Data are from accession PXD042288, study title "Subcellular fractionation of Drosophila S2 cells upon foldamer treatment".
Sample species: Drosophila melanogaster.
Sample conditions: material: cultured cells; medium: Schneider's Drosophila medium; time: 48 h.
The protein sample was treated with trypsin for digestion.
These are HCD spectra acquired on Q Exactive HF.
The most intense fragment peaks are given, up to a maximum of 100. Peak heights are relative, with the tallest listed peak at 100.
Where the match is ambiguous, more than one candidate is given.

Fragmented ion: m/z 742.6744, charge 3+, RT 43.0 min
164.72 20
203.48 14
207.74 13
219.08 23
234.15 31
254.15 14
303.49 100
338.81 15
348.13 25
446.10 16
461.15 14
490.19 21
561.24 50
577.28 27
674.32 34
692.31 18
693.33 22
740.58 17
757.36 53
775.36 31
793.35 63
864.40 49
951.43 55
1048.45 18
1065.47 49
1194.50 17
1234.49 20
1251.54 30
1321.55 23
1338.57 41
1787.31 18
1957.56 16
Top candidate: M(ox)AEAAALTLSGENSATDEDVSK (confidence 99%)
Mods: oxidation on M1
Molecular formula: C89H148N24O40S
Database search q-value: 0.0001
Measured neutral mass: 2225.001 Da
Stretches of unproven order: M1-A2, E18-V20, S21-K22
What each peak is: 234.15 y2, 577.28 y5, 692.31 y6, 793.35 y7, 864.40 y8, 951.43 y9, 1065.47 y10, 1194.50 y11, 1251.54 y12, 1338.57 y13, 219.08 b2, 348.13 b3, 490.19 b5, 561.24 b6, 674.32 b7, 775.36 b8, 1048.45 y10-17, 1234.49 y12-17, 1321.55 y13-17, 757.36 b8-18, 461.15 internal-TDED